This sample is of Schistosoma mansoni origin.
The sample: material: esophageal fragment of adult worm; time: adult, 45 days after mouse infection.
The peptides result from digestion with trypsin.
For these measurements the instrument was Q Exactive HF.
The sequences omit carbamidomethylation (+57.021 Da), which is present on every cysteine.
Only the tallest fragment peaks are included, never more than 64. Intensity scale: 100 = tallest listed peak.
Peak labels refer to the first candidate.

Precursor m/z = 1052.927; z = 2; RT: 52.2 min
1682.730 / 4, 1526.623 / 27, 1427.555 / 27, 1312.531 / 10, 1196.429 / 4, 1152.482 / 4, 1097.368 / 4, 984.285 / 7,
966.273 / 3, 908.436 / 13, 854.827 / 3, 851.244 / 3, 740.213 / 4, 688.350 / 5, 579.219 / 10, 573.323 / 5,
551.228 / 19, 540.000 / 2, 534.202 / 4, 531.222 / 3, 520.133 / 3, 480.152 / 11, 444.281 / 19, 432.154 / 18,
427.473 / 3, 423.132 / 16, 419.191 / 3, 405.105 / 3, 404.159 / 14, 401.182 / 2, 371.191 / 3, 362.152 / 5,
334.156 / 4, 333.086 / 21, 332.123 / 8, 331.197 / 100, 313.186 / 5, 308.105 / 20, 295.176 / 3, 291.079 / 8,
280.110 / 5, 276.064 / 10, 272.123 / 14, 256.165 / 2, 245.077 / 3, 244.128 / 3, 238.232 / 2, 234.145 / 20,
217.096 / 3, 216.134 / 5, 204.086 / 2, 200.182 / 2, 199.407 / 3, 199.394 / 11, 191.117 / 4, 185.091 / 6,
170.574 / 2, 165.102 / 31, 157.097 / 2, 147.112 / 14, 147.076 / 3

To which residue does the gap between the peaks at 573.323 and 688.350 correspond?
A difference of 115.027 is observed; it matches aspartate (D), residue mass 115.027.

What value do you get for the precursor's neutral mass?
Taking the proton mass 1.00728 off the m/z and then multiplying by 2 gives 2103.839 Da.

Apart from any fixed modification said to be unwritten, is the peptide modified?
No modification to report.

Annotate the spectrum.
147.112 -> y1, 157.097 -> int. GV, 185.091 -> int. PS, 216.134 -> y2-18, 234.145 -> y2, 245.077 -> int. ED, 256.165 -> int. GVV, 272.123 -> int. DGV, 276.064 -> int. CD, 280.110 -> a2, 308.105 -> b2, 313.186 -> y3-18, 331.197 -> y3, 333.086 -> int. CDG, 371.191 -> int. DGVV, 405.105 -> int. DCE, 423.132 -> b3, 432.154 -> int. CDGV, 444.281 -> y4, 480.152 -> b4, 520.133 -> int. DCED, 551.228 -> a5, 573.323 -> y5, 579.219 -> b5, 688.350 -> y6, 908.436 -> y8, 1312.531 -> y11, 1427.555 -> y12, 1526.623 -> y13, 1682.730 -> y15

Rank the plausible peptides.
- FCDGVVDCEDGYDEIPSK: confident, 99%

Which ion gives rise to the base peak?
m/z 331.197 is identified as y3, representing the last 3 residues (PSK), charge 1+.

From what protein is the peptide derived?
Basement membrane-specific heparan sulfate proteoglycan core protein (A0A5K4F322), residues 729 to 746 (not unique: other genes encoding it, 1).

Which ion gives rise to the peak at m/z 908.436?
That's y8 at m/z 908.436, in other words the last 8 residues (GYDEIPSK), charge 1+.